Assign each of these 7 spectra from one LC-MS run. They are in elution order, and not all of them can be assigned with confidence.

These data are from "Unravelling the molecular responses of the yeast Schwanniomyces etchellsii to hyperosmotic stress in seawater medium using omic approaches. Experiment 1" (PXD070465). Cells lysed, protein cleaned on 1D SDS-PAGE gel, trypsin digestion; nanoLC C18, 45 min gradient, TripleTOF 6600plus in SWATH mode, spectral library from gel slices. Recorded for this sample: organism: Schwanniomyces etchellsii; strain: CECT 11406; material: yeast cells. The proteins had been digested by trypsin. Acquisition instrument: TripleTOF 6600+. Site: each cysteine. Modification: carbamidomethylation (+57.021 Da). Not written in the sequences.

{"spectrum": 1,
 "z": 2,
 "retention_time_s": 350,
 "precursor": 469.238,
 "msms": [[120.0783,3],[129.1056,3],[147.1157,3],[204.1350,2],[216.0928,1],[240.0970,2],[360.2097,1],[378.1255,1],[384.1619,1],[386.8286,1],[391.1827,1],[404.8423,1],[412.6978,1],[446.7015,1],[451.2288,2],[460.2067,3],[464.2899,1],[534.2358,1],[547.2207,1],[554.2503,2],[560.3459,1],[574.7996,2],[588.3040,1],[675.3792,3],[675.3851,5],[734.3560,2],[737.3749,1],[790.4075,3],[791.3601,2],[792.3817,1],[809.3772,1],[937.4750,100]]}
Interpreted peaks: 147.12 (y1 +K), 204.14 (y2 +G), 560.35 (y5 +RVT), 675.38 (y6 +D), 790.41 (y7 +D), 378.13 (b3 +FDD), 534.24 (b4 +R), 734.36 (b6 +VT), 791.36 (b7 +G), 937.48 (prec), 120.08 (imm F)
Sequence: FDDRVTGK, probability 75%

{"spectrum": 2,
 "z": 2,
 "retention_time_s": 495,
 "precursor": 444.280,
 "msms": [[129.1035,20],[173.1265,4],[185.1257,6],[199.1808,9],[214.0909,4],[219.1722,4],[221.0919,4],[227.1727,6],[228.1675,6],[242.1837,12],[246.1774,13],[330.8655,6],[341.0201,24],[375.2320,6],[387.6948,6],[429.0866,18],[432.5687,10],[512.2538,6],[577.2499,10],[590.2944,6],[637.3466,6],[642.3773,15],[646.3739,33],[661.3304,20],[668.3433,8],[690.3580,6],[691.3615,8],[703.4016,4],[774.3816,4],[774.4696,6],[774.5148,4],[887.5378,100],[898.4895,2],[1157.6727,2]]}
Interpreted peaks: none made
Sequence: no peptide assigned

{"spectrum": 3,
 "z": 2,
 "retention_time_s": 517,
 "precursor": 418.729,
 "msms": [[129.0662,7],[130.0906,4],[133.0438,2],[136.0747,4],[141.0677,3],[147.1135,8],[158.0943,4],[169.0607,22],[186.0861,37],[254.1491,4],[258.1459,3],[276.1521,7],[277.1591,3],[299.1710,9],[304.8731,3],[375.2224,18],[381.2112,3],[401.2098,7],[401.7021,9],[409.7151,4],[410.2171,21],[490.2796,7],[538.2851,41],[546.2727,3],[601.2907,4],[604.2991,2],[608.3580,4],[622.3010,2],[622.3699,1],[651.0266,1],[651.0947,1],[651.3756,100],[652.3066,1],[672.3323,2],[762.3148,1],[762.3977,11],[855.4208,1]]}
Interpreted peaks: 147.11 (y1 +K), 276.15 (y2 +E), 375.22 (y3 +V), 538.29 (y4 +Y), 651.38 (y5 +L), 186.09 (b2 +GQ), 299.17 (b3 +L), 258.15 (y2-H2O), 762.40 (y6-NH3), 381.21 (y6-H2O²⁺), 169.06 (b2-NH3), 672.33 (b6-H2O), 158.09 (a2), 410.22 (prec-NH3²⁺), 136.07 (imm Y)
Sequence: GQLYVEK, probability 85%
Mods: none
Monoisotopic mass: 835.4440 Da
Cleavages seen: 5 of 6
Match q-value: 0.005

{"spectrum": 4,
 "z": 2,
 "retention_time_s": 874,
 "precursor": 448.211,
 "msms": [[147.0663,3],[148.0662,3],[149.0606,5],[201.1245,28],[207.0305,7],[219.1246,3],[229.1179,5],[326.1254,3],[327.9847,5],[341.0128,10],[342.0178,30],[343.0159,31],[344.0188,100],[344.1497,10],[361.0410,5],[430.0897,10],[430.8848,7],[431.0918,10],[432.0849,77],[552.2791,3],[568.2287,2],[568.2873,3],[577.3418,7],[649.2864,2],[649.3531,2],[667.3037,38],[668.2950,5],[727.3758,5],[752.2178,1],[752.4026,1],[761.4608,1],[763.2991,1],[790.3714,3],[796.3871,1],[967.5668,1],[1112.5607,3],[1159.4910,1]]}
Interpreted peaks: none made
Sequence: unknown

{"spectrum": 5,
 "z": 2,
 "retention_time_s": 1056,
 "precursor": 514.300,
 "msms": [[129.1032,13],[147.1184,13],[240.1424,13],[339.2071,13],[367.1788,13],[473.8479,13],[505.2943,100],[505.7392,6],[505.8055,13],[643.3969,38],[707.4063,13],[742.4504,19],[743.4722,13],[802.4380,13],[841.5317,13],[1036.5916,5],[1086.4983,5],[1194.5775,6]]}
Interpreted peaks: 643.40 (y5), 742.45 (y6 +V), 841.53 (y7 +V), 129.10 (y1-H2O), 505.29 (prec-H2O²⁺)
Sequence: EGVVVHIFK, probability 65%

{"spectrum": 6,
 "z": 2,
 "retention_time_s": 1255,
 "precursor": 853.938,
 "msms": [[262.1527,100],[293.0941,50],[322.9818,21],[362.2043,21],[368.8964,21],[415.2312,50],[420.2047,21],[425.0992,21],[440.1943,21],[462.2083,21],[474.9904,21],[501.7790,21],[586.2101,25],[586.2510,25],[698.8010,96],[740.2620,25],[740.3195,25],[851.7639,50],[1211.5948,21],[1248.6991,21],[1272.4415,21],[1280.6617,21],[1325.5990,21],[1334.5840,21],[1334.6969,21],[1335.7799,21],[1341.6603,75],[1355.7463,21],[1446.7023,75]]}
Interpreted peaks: none made
Sequence: not identified

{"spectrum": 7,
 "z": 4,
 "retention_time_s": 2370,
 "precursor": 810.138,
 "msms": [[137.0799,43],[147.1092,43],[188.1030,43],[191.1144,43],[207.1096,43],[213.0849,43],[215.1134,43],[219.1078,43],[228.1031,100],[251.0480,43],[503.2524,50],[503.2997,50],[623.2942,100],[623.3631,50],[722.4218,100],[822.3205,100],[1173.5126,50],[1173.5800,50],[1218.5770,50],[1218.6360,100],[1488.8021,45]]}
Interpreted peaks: none made
Sequence: unidentified